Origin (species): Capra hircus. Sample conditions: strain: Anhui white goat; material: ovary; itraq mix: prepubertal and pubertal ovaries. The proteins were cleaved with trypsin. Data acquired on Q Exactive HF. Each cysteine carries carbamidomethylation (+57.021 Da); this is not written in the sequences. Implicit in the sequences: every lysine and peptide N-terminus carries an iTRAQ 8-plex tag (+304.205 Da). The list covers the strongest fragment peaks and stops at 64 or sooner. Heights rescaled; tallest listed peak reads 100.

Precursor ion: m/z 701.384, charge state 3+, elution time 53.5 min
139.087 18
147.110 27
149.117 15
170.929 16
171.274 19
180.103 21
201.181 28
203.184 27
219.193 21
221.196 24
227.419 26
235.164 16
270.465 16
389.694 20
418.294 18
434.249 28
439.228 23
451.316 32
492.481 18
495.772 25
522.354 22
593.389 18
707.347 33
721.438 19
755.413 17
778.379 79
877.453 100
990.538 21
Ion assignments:
451.32 y1 +K
522.35 y2 +A
593.39 y3 +A
721.44 y4 +Q
434.25 b1 +E
707.35 b4 +GTD
778.38 b5 +A
877.45 b6 +V
990.54 b7 +I
Shortlist: {"EGTDAVIMM(ox)LQAAK": 0.60, "EGTDAVIM(ox)MLQAAK": 0.35}
Measured neutral mass: 2101.130 Da